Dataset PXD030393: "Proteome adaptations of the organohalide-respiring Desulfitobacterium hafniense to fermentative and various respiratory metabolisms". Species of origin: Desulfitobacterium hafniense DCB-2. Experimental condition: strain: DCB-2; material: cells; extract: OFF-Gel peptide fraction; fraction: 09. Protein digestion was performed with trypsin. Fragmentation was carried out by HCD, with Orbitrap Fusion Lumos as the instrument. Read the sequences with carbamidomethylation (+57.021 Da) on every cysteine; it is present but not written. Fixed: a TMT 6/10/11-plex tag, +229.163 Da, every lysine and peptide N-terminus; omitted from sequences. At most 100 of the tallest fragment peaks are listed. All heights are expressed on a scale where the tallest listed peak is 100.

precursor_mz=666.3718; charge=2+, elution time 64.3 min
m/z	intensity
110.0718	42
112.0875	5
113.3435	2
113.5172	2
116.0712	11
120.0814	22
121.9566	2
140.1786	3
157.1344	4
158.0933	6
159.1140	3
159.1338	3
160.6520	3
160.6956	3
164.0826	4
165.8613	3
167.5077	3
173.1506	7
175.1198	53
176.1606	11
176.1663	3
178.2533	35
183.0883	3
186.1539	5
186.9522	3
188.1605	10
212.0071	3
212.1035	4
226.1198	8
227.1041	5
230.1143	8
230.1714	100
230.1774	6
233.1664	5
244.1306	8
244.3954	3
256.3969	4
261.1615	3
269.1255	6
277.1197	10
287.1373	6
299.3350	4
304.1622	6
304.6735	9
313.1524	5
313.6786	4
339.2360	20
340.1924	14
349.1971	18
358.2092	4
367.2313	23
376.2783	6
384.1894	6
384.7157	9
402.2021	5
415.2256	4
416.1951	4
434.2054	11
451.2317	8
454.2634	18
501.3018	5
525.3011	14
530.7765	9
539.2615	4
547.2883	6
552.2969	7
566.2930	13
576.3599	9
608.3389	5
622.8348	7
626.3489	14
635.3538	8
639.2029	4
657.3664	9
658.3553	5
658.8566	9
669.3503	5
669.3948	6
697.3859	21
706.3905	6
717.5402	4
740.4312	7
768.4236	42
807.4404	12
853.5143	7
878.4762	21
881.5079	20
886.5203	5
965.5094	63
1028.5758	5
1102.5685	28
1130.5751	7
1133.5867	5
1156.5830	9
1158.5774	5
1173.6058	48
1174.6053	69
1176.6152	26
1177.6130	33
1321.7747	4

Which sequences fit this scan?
{"HSATAALFER": "99%"}

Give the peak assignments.
ion	m/z
H immonium	110.0718
R-NH3 immonium	112.0875
F immonium	120.0814
y1-NH3	158.0933
y1	175.1198
internal ATA-H2O	226.1198
intact tag	230.1714
internal LF-CO	233.1664
internal ATA	244.1306
internal LF	261.1615
internal FE	277.1197
y2-NH3	287.1373
y2	304.1622
a1	339.2360
b5-H2O 2+	340.1924
b5 2+	349.1971
b1	367.2313
b6 2+	384.7157
y3-NH3	434.2054
y3	451.2317
b2	454.2634
b3	525.3011
y4-NH3	547.2883
b4-H2O	608.3389
b4	626.3489
y5	635.3538
parent-H2O 2+	657.3664
a5	669.3948
b5	697.3859
y6	706.3905
a6	740.4312
b6	768.4236
y7	807.4404
a7	853.5143
y8	878.4762
b7	881.5079
y9	965.5094
b8	1028.5758

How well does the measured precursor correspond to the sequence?
The calculated m/z equals 666.3671; accordingly, the error equals +7.1 ppm.